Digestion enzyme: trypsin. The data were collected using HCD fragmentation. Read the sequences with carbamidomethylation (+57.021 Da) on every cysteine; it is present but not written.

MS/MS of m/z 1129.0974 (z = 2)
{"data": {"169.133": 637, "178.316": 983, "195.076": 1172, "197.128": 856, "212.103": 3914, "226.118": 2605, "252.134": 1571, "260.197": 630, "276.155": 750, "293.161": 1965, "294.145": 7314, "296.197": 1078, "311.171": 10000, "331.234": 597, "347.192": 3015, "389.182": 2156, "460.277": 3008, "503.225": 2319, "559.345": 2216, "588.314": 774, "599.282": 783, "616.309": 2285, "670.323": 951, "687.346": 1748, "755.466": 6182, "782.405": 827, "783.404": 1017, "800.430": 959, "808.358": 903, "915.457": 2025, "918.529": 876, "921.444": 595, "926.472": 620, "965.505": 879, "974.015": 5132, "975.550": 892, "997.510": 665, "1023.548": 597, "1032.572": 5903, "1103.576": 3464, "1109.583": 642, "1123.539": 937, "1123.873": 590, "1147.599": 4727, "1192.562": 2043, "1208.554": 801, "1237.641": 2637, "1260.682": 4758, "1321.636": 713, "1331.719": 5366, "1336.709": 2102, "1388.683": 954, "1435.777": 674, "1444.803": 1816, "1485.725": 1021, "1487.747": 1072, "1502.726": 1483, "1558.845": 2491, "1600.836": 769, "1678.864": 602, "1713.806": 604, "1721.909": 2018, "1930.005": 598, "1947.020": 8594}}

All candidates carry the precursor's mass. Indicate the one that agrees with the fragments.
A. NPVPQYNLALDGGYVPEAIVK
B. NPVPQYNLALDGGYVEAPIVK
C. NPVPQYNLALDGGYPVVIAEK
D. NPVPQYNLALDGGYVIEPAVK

Selected: C, NPVPQYNLALDGGYPVVIAEK. b and y ions that find a matching peak: 19 for A, 18 for B, 22 for C and 18 for D.

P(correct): 99%
Peak labels: 169.133 [internal-PV-CO]; 195.076 [b2-NH3]; 197.128 [internal-PV]; 212.103 [b2]; 226.118 [internal-PQ]; 276.155 [y2]; 293.161 [b3-H2O]; 294.145 [b3-NH3]; 296.197 [internal-PVV]; 311.171 [b3]; 347.192 [y3]; 389.182 [internal-PQY]; 460.277 [y4]; 503.225 [internal-PQYN]; 559.345 [y5]; 616.309 [internal-PQYNL]; 687.346 [internal-PQYNLA]; 755.466 [y7]; 918.529 [y8]; 926.472 [b8]; 965.505 [y18-NH3 2+]; 974.015 [y18 2+]; 975.550 [y9]; 997.510 [b9]; 1023.548 [y19 2+]; 1032.572 [y10]; 1147.599 [y11]; 1260.682 [y12]; 1331.719 [y13]; 1444.803 [y14]; 1502.726 [b14]; 1558.845 [y15]; 1721.909 [y16]; 1930.005 [y18-NH3]; 1947.020 [y18]
Likely co-fragmented peptide: AIENGADHIDTAISSFAWGTSHPGTESMVAALK, charge 3, m/z 1128.88; its peaks: 260.197 [y2]; 331.234 [y3]; 808.358 [b8]; 921.444 [b9]; 1103.576 [y11]; 1208.554 [b12]; 1321.636 [b13]; 1713.806 [b17]